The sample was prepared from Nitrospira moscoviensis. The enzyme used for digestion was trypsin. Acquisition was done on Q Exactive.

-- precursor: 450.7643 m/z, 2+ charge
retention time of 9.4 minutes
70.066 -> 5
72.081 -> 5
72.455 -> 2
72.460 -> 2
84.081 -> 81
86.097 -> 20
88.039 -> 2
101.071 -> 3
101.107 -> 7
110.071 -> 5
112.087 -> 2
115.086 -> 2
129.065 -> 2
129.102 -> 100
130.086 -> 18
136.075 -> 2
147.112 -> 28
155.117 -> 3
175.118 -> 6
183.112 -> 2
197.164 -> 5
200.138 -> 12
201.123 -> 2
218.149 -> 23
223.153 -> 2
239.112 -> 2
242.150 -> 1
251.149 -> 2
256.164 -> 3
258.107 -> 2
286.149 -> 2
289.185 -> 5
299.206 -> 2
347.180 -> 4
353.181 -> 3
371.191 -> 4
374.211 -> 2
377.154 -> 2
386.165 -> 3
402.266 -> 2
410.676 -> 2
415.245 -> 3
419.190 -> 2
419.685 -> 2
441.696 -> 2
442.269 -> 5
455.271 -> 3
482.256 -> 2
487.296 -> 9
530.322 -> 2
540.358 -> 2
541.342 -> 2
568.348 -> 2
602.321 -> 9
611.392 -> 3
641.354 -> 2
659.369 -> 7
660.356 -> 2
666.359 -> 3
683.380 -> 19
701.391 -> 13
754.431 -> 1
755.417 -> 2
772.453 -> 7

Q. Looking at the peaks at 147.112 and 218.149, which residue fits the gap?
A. Here the gap is 71.037, a match for alanine (A) with its residue mass of 71.037.

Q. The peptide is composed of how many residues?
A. Residues: 8.

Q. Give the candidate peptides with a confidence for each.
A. RQGLIDAK
Estimated confidence: 85%
Could also be: none

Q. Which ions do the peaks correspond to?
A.
immonium K-NH3	84.081
immonium L/I	86.097
immonium D	88.039
immonium Q	101.071
immonium K	101.107
immonium R-NH3	112.087
y1-H2O	129.102
y1-NH3	130.086
y1	147.112
y2-NH3	201.123
y2	218.149
b4	455.271
a5	540.358
b5	568.348
b6-NH3	666.359
b6	683.380
Further peaks fit a co-eluting peptide: AKVDLAQR (2+, m/z 450.77): y1 175.118, b2 200.138, b3 299.206, y3 374.211, y4 487.296, y5 602.321, y6 701.391